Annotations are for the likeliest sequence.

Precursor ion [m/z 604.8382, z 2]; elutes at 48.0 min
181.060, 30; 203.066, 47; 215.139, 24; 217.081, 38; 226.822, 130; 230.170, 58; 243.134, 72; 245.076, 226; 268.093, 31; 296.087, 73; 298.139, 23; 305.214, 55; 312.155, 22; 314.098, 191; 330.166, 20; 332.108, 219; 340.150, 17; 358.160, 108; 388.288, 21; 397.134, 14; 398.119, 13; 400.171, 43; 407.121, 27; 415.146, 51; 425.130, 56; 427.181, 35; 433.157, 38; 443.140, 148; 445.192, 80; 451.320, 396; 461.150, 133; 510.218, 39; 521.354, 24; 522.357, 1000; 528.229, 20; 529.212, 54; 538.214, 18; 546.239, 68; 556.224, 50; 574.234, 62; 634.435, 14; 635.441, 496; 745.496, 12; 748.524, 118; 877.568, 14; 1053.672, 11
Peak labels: SD internal at 203.066 | EL-CO internal at 215.139 | b2+ at 217.081 | EL internal at 243.134 | DE internal at 245.076 | intact tag at 305.214 | b3-H2O+ at 314.098 | b3+ at 332.108 | DEL-H2O internal at 340.150 | DEL internal at 358.160 | a4+ at 433.157 | b4-H2O+ at 443.140 | SDEL internal at 445.192 | y1+ at 451.320 | b4+ at 461.150 | y2+ at 522.357 | a5+ at 546.239 | b5-H2O+ at 556.224 | b5+ at 574.234 | y3+ at 635.441 | y4+ at 748.524 | y5+ at 877.568
Sequence: ESDELIAK[TMTpro]
P(correct): 99%
Also possible: none
Modifications: a TMTpro tag on K8
Elemental formula: C46[13C]7H90N10[15N]2O19
Theoretical neutral mass: 1207.6621 Da
Precursor mass error: -0.2 ppm
Bonds covered: 6 of 7
Observed mass: 1207.662 Da
Order taken from the database: E1-S2

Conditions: Enzyme: trypsin. The instrument used was Orbitrap Fusion Lumos.